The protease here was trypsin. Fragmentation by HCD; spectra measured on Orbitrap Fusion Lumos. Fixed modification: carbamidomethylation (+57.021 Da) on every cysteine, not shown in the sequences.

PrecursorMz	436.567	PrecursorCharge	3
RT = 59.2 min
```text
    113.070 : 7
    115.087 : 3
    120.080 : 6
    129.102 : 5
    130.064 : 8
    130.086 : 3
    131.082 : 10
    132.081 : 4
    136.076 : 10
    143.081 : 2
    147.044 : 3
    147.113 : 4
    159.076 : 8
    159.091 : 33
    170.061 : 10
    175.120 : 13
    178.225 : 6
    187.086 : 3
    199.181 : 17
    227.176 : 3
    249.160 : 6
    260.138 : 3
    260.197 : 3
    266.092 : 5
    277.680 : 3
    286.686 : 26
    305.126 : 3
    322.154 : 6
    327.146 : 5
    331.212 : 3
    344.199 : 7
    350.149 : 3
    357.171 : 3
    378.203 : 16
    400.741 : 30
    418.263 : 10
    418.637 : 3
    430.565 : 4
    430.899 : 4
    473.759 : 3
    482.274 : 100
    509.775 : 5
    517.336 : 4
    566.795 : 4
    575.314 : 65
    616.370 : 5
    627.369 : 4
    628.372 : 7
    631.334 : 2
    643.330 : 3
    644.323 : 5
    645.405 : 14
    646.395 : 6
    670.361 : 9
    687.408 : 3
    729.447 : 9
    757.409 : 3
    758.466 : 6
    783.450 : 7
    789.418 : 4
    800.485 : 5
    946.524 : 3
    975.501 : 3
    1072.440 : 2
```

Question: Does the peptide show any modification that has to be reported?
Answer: No modifications to list.

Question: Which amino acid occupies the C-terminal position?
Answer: Residue: arginine (R).

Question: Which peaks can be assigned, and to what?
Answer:
175.120 → y1 +R
286.686 → y4(2+) +QIR
344.199 → y5(2+) +D
400.741 → y6(2+) +L
482.274 → y7(2+) +Y
575.314 → y8(2+) +W
159.076 → b2 +GT
670.361 → y5-17
783.450 → y6-17
473.759 → y7-17(2+)
566.795 → y8-17(2+)
327.146 → b3-18
131.082 → a2
430.565 → prec-18(3+)
322.154 → internal WY-28
350.149 → internal WY
136.076 → immonium Y
159.091 → immonium W
430.899 → prec-18(3+) iso1

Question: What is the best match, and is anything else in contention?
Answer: GTWYLDQIRR
Confidence in the match: 0.99

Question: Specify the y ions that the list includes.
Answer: y1, y4, y5, y6, y7 and y8.

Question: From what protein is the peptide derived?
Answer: Arylamine N-acetyltransferase 2 (Nat2, P50295), residues 157 to 166 (other genes whose proteins hold it: 1).